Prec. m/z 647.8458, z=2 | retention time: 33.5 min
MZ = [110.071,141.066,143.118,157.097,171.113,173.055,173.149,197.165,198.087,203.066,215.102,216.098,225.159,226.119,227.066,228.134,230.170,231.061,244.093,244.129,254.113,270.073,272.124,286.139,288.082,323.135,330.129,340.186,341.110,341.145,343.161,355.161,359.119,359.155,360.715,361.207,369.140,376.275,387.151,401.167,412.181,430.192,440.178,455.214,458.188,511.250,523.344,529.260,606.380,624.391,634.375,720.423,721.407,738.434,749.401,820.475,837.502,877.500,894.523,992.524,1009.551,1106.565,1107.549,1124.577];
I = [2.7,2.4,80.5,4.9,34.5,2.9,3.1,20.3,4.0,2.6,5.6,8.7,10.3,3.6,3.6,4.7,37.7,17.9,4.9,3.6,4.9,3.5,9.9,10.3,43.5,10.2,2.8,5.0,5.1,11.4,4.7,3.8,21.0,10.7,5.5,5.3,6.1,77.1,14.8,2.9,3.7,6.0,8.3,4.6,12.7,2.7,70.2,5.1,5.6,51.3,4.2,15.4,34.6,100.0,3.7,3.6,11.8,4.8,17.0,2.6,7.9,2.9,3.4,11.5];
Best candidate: AVDDGVNTFK[TMT6plex] [0.99]
Modifications: a TMT 6/10/11-plex tag on K10
Molecular formula: C54[13C]4H92N13[15N]O19
Theoretical neutral mass: 1293.6768 Da
Precursor mass error: +0.2 ppm
Intensity explained: 80%
Backbone bonds with an ion: 8 of 9
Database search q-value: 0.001
Protein's organism: Rattus norvegicus
Measured neutral mass: 1293.677 Da
Stretches of unproven order: A1-V2
Fragment matches: 376.275 y1, 523.344 y2, 624.391 y3, 738.434 y4, 837.502 y5, 894.523 y6, 1009.551 y7, 1124.577 y8, 171.113 b2, 286.139 b3, 401.167 b4, 458.188 b5, 606.380 y3-H2O, 720.423 y4-H2O, 721.407 y4-NH3, 820.475 y5-NH3, 877.500 y6-NH3, 992.524 y7-NH3, 1106.565 y8-H2O, 1107.549 y8-NH3, 440.178 b5-H2O, 143.118 a2, 430.192 a5, 157.097 GV internal, 173.055 DG internal, 198.087 NT-H2O internal, 203.066 DD-CO internal, 215.102 VD internal, 216.098 NT internal, 231.061 DD internal, 272.124 DGV internal, 288.082 DDG internal, 330.129 VDD internal, 387.151 VDDG internal, 230.170 intact tag

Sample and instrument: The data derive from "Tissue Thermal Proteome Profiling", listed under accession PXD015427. The specimen is from Rattus norvegicus. Proteins were subjected to digestion with trypsin. Recorded with HCD fragmentation (instrument: Q Exactive).